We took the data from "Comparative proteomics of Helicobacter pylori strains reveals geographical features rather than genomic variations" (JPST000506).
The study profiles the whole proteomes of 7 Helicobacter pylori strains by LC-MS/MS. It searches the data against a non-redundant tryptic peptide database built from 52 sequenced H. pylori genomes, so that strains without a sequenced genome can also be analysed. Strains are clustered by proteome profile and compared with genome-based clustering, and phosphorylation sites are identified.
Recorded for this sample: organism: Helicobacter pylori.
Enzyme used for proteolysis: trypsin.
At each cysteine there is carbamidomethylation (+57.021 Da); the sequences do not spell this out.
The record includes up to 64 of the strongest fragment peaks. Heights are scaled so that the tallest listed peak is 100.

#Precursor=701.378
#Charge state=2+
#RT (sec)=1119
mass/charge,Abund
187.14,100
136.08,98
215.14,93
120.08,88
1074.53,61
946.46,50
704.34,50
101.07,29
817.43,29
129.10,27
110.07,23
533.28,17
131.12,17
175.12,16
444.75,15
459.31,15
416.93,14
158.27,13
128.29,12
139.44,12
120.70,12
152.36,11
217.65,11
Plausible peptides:
1) TLIQELGNNPFR (99%)
Modified residues: none; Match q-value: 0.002; Stretches of unproven order: T1-L2, G7-N8, N9-F11
Fragment assignments: 101.07 (Q immonium); 120.08 (F immonium); 175.12 (y1); 187.14 (a2); 215.14 (b2); 533.28 (y4); 704.34 (y6); 817.43 (y7); 946.46 (y8); 1074.53 (y9)